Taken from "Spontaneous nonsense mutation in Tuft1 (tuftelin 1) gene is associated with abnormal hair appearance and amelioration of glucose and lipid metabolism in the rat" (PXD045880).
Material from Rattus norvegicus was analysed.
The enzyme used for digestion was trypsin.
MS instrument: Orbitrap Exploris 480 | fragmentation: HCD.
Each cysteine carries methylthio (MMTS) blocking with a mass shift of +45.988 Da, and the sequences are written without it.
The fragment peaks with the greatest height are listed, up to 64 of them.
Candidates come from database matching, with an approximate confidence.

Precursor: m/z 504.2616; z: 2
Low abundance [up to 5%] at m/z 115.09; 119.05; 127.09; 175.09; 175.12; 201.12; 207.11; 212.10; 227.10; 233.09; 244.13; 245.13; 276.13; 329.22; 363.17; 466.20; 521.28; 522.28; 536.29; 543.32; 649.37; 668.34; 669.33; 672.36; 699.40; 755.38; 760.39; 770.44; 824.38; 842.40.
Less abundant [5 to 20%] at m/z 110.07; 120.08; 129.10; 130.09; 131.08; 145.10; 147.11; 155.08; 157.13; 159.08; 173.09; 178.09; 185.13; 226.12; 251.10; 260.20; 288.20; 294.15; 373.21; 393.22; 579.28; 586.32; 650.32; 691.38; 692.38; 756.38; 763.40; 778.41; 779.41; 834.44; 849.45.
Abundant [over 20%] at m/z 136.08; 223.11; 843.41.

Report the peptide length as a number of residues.
The peptide has 9 residues.

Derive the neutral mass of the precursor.
That works out to 1006.509 Da: (m/z − 1.00728) × 2.

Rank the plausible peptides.
* ASAELFNQK	0.99

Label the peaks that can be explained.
{"y1-18": 129.10, "y1": 147.11, "y6": 778.41, "y1-17": 130.09, "imm(F)": 120.08, "y7": 849.45, "a2": 131.08, "b2": 159.08, "y5": 649.37, "y4": 536.29, "b3-18": 212.10}

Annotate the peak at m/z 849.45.
Peak at m/z 849.45, assigned y7: the last 7 residues (AELFNQK), charge 1+.

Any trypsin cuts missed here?
Zero.

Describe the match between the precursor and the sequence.
m/z calculated: 504.2615. Resulting error: +0.3 ppm.